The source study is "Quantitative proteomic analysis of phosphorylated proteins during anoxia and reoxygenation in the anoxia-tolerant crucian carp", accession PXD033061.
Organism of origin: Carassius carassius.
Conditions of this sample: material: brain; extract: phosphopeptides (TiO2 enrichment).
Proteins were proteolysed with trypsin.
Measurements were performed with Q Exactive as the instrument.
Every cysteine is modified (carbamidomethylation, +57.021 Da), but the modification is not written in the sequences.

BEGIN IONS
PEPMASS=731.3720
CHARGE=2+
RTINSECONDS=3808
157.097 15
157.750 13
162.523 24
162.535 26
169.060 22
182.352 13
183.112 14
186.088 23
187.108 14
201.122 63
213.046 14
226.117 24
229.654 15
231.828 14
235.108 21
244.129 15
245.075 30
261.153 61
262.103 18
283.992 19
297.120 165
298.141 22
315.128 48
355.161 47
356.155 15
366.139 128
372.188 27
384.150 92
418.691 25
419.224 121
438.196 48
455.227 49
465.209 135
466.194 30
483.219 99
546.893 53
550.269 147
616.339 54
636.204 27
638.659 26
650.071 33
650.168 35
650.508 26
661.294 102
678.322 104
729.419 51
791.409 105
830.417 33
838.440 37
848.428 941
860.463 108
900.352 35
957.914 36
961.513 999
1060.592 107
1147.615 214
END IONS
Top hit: EGQSVIGLQMGTNK
Estimated confidence: high, 99%
Modifications: none; Calculated monoisotopic mass: 1460.7293 Da; Backbone bonds with an ion: 9 of 13; Measured neutral mass: 1460.729 Da
Fragment ions: 261.15 -> y2, 419.22 -> y4, 550.27 -> y5, 678.32 -> y6, 791.41 -> y7, 848.43 -> y8, 961.51 -> y9, 1060.59 -> y10, 1147.62 -> y11, 315.13 -> b3, 244.13 -> y2-NH3, 661.29 -> y6-NH3, 830.42 -> y8-H2O, 169.06 -> b2-H2O, 297.12 -> b3-H2O, 384.15 -> b4-H2O, 483.22 -> b5-H2O, 186.09 -> int. GQ, 187.11 -> int. SV, 372.19 -> int. GQSV